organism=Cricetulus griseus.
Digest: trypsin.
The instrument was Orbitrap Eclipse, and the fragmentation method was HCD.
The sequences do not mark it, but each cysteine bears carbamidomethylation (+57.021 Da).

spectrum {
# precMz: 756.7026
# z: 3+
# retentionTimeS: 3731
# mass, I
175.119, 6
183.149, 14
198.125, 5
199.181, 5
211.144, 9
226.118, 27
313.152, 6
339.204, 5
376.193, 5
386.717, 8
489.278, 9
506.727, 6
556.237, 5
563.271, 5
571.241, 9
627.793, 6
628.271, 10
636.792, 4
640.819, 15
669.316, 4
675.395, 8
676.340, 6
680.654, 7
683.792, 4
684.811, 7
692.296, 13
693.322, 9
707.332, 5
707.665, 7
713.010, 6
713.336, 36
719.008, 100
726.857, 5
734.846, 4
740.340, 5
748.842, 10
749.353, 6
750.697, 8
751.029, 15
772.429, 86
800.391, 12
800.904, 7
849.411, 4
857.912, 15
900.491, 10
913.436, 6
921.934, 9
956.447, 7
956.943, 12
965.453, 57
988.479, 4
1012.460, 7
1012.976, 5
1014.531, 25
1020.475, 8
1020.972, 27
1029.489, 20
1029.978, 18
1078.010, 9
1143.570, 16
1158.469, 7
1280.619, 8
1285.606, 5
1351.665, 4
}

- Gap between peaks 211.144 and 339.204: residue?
  The separation is 128.060, consistent with glutamine (Q) at residue mass 128.059.

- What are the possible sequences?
  1. LPQSQDFTAHENQPSVLNSR (prob. 0.99)

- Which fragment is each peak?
  y1 175.119, a2 183.149, PQ-CO internal 198.125, b2 211.144, PQ internal 226.118, PQS internal 313.152, b3 339.204, y3 376.193, y7++ 386.717, y4 489.278, PQSQD internal 556.237, b10++ 563.271, b11++ 627.793, y11++ 640.819, b6 669.316, y12++ 676.340, b12++ 684.811, y19+++ 719.008, y13++ 726.857, b13-NH3++ 740.340, b13++ 748.842, parent-H2O+++ 750.697, parent-NH3+++ 751.029, y7 772.429, y14++ 800.391, y15++ 857.912, y8 900.491, y16-NH3++ 913.436, y16++ 921.934, y17-H2O++ 956.447, y17-NH3++ 956.943, y17++ 965.453, b9 988.479, y9 1014.531, y18-H2O++ 1020.475, y18-NH3++ 1020.972, y18++ 1029.489, y19++ 1078.010, y10 1143.570, y11 1280.619, y12 1351.665